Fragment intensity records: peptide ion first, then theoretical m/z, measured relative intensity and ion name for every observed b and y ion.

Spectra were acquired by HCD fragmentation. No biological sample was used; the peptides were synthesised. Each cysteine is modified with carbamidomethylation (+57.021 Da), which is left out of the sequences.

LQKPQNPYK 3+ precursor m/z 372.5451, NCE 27
147.113   17 = y(1) / 204.118   4 = y(3)²⁺ / 242.150   9 = b(2) / 310.176   7 = y(2) / 355.203   2 = b(6)²⁺ /
370.245   1 = b(3) / 373.695   18 = y(6)²⁺ / 403.730   2 = b(7)²⁺ / 407.229   28 = y(3) / 437.743   38 = y(7)²⁺ /
467.298   1 = b(4) / 501.772   9 = y(8)²⁺ / 521.272   13 = y(4) / 595.356   2 = b(5) / 649.330   5 = y(5) /
709.399   3 = b(6) / 746.383   100 = y(6) / 874.478   1 = y(7)

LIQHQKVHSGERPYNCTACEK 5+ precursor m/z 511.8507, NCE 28
147.113   9 = y(1) / 227.175   16 = b(2) / 254.115   5 = y(4)²⁺ / 276.155   4 = y(2) / 304.639   4 = y(5)²⁺ /
355.234   3 = b(3) / 384.654   6 = y(6)²⁺ / 436.186   49 = y(3) / 492.791   11 = b(8)²⁺ / 507.223   100 = y(4) /
558.634   11 = b(14)³⁺ / 570.244   7 = y(14)³⁺ / 596.648   88 = b(15)³⁺ / 608.271   27 = y(5) / 645.965   4 = y(16)³⁺ /
649.992   30 = b(16)³⁺ / 683.674   11 = b(17)³⁺ / 707.353   6 = b(18)³⁺ / 734.337   29 = y(18)³⁺ / 742.816   5 = y(12)²⁺ /
768.302   3 = y(6) / 786.333   13 = y(13)²⁺

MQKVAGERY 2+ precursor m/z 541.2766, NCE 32
182.081   6 = y(1) / 260.106   44 = b(2) / 338.182   6 = y(2) / 388.201   6 = b(3) / 411.727   22 = y(7)²⁺ /
450.740   2 = b(8)²⁺ / 475.756   4 = y(8)²⁺ / 487.270   18 = b(4) / 524.246   35 = y(4) / 558.307   3 = b(5) /
595.283   96 = y(5) / 694.352   100 = y(6) / 822.447   93 = y(7) / 950.505   10 = y(8)

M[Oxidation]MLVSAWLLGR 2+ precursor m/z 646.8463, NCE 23
175.119   3 = y(1) / 232.140   25 = y(2) / 279.083   61 = b(2) / 345.224   18 = y(3) / 392.167   65 = b(3) /
458.309   14 = y(4) / 491.236   48 = b(4) / 578.268   6 = b(5) / 644.388   24 = y(5) / 649.305   7 = b(6) /
715.425   19 = y(6) / 802.457   100 = y(7) / 835.384   5 = b(7) / 901.525   64 = y(8) / 948.468   8 = b(8) /
1014.609   71 = y(9) / 1061.552   7 = b(9) / 1145.650   1 = y(10)

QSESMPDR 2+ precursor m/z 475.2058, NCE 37
175.119   74 = y(1) / 216.098   6 = b(2) / 290.146   5 = y(2) / 387.199   100 = y(3) / 518.239   26 = y(4) /
605.271   64 = y(5) / 734.314   34 = y(6) / 821.346   25 = y(7)

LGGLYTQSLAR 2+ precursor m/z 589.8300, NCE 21
171.113   11 = b(2) / 175.119   9 = y(1) / 228.134   27 = b(3) / 246.156   13 = y(2) / 341.218   41 = b(4) /
359.240   6 = y(3) / 419.725   8 = y(7)²⁺ / 446.272   20 = y(4) / 504.282   27 = b(5) / 504.777   19 = y(9)²⁺ /
533.288   13 = y(10)²⁺ / 574.331   28 = y(5) / 605.329   6 = b(6) / 675.378   78 = y(6) / 733.388   5 = b(7) /
820.420   4 = b(8) / 838.442   100 = y(7) / 933.504   3 = b(9) / 951.526   5 = y(8) / 1004.541   3 = b(10) /
1008.547   11 = y(9) / 1065.569   14 = y(10)

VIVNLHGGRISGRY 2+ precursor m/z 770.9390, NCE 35
182.081   3 = y(1) / 213.160   100 = b(2) / 312.228   23 = b(3) / 338.182   4 = y(2) / 395.204   7 = y(3) /
426.271   35 = b(4) / 433.236   4 = y(8)²⁺ / 473.783   1 = b(9)²⁺ / 482.236   12 = y(4) / 501.765   21 = y(9)²⁺ /
539.355   12 = b(5) / 558.307   13 = y(10)²⁺ / 595.320   14 = y(5) / 615.329   15 = y(11)²⁺ / 664.863   26 = y(12)²⁺ /
676.414   9 = b(6) / 680.402   46 = b(13)²⁺ / 721.405   9 = y(13)²⁺ / 733.436   4 = b(7) / 790.457   2 = b(8) /
808.442   3 = y(7) / 865.464   12 = y(8) / 946.558   8 = b(9) / 1002.523   11 = y(9) / 1059.642   2 = b(10) /
1115.607   2 = y(10) / 1203.696   4 = b(12) / 1229.650   6 = y(11) / 1328.718   4 = y(12)

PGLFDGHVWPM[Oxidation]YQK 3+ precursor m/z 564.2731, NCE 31
147.113   34 = y(1) / 155.081   59 = b(2) / 268.166   25 = b(3) / 275.171   9 = y(2) / 362.674   79 = b(7)²⁺ /
412.208   31 = b(8)²⁺ / 438.235   13 = y(3) / 505.248   18 = b(9)²⁺ / 530.261   21 = b(5) / 553.775   12 = b(10)²⁺ /
581.279   15 = y(9)²⁺ / 585.270   7 = y(4) / 587.282   8 = b(6) / 627.292   29 = b(11)²⁺ / 638.793   7 = y(10)²⁺ /
682.323   100 = y(5) / 724.341   52 = b(7) / 768.869   23 = y(12)²⁺ / 797.380   64 = y(13)²⁺ / 823.410   34 = b(8) /
868.402   68 = y(6) / 967.471   16 = y(7) / 1009.489   10 = b(9)